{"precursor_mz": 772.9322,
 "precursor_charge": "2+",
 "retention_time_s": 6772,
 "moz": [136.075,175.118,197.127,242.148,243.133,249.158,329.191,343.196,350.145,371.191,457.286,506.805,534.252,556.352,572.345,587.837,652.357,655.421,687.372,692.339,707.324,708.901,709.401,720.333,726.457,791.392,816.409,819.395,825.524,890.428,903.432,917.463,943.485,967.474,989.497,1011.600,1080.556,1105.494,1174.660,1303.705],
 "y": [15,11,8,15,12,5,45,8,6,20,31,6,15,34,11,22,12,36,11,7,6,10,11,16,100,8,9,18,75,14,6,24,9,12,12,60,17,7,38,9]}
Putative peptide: GALEYWVAVVKPGR
Chance of being right: 99%
Next best: none found
Modified residues: none | Molecular formula: C73H113N19O18 | Mass error: -0.8 ppm | Explained intensity: 83% | Bonds covered: 11 of 13 | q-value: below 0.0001 | Precursor neutral mass: 1543.850 Da
Fragment ions: 726.46 is y7, 825.52 is y8, 1011.60 is y9, 329.19 is y3, 1174.66 is y10, 655.42 is y6, 556.35 is y5, 457.29 is y4, 587.84 is y10++, 371.19 is b4, 819.40 is b7, 720.33 is b6, 242.15 is b3, 534.25 is b5, 136.08 is imm. Y, 890.43 is b8, 243.13 is LE internal, 989.50 is b9, 652.36 is y11++, 709.40 is y12++ 13C, 175.12 is y1, 708.90 is y12++, 1303.71 is y11, 343.20 is a4, 692.34 is a6, 350.15 is YW internal

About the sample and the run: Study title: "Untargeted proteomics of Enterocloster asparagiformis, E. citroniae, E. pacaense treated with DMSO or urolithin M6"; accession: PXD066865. Experimental condition: material: cell lysate; treatment: vehicle (DMSO); time: 4 h. The digestion used trypsin. Mass spectrometer: Orbitrap Fusion.